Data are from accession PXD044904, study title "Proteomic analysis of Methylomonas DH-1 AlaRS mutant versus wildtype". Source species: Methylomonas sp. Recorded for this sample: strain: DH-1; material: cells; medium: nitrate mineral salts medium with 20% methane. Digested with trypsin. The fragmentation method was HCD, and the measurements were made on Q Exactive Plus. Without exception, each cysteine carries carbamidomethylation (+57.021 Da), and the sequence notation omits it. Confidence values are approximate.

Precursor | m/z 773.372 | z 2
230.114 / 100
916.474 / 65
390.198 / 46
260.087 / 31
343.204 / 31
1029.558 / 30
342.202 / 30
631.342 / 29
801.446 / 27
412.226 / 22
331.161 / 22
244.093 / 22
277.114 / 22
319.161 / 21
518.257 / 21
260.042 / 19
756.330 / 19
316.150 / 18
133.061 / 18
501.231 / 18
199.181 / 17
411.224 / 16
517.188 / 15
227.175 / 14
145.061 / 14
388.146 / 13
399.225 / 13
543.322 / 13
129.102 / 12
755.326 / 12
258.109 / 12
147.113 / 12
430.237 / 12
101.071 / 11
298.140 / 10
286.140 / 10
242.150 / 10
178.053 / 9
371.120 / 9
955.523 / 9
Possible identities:
* SGDQELN[Deamidated]GILQAGDK, probability 0.99
PTMs: deamidation on N7; Elemental formula: C63H104N18O27; Precursor neutral mass: 1544.729 Da; Stretches of unproven order: S1-G2, G8-I9, G13-D14
Ion assignments: 147.113 (y1 +K), 319.161 (y3 +GD), 390.198 (y4 +A), 518.257 (y5 +Q), 631.342 (y6 +L), 801.446 (y8 +GI), 916.474 (y9 +N[Deamidated]), 1029.558 (y10 +L), 145.061 (b2 +SG), 260.087 (b3 +D), 388.146 (b4 +Q), 517.188 (b5 +E), 129.102 (y1-H2O), 501.231 (y5-NH3), 371.120 (b4-NH3), 199.181 (internal-IL-CO), 227.175 (internal-IL), 230.114 (internal-QE-CO), 242.150 (internal-LQ), 244.093 (internal-DQ), 258.109 (internal-QE), 286.140 (internal-LN[Deamidated]G), 399.225 (internal-LN[Deamidated]GI), 101.071 (imm. Q)